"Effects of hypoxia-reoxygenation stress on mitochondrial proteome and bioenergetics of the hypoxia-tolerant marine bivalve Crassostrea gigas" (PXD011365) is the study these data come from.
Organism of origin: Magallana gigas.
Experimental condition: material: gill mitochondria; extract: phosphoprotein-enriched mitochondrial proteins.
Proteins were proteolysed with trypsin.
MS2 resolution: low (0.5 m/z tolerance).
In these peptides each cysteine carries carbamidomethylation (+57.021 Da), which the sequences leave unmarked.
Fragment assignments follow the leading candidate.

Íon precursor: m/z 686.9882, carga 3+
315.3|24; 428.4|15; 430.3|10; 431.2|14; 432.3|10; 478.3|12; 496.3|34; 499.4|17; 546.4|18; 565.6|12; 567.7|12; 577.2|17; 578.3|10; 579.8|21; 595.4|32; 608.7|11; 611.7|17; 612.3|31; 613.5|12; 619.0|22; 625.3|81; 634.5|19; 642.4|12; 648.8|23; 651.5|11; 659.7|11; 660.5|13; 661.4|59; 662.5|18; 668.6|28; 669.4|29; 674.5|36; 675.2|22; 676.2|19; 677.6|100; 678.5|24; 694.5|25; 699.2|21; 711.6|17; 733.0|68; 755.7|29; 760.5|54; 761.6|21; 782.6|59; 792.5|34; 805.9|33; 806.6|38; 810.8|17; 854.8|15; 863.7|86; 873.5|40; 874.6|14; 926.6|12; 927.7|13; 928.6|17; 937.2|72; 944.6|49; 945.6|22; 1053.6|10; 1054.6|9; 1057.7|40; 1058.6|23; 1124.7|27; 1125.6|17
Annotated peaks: 496.3 = y4, 595.4 = y5, 694.5 = y6, 926.6 = y8, 634.5 = y11^2, 755.7 = y13^2, 792.5 = b6, 567.7 = b9^2, 733.0 = b12^2, 782.6 = b13^2, 478.3 = y4-H2O, 661.4 = b5-H2O, 674.5 = b11-H2O^2, 662.5 = b5-H2O 13C
Interpretation: CFIEEIPDETMVVGTYR
Reliability: 90%
Modified residues: only the fixed ones
Error: -0.5 ppm
Share of listed intensity explained: 26%
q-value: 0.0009
Protein match: GOLD domain-containing protein (A0A8W8IHB1)
Residues: 32-48
Species: Magallana gigas
Order taken from the database: C1-E4, E5-I6, P7-E9, T10-M11, G14-R17